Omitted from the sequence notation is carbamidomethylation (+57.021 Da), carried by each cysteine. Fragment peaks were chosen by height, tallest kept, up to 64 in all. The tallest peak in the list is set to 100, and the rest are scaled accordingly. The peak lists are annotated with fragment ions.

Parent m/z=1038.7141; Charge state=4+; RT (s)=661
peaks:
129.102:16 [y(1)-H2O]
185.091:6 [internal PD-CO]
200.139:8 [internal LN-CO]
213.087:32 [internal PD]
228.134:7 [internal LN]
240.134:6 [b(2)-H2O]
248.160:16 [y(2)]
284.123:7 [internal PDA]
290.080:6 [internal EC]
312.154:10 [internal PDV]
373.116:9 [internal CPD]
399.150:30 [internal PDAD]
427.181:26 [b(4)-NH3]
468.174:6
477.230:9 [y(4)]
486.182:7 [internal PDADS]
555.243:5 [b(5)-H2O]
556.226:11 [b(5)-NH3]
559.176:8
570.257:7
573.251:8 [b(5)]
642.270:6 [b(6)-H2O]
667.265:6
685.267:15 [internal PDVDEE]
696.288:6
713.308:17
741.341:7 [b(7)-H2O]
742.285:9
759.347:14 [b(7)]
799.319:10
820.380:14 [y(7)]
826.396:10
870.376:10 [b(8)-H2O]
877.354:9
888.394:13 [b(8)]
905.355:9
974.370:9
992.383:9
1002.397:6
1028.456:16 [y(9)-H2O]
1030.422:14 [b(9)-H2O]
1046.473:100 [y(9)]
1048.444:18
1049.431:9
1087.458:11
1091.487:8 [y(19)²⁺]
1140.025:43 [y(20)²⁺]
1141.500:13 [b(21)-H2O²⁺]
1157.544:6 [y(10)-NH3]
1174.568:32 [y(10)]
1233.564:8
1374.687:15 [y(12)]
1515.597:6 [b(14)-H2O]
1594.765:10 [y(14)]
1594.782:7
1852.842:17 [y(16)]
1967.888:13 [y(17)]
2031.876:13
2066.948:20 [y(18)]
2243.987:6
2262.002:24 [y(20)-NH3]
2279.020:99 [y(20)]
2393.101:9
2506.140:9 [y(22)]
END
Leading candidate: EKDAESVECPDADSLNIPDVDEEGYSIKPETNQNDTK
Est. probability: 90%
Mods: only the fixed ones; Mass error: -0.3 ppm; Share of listed intensity explained: 79%; Cleavages seen: 16 of 36; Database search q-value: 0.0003; Neutral mass: 4150.827 Da

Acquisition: Enzyme used for proteolysis: trypsin. Instrument: Orbitrap Fusion Lumos.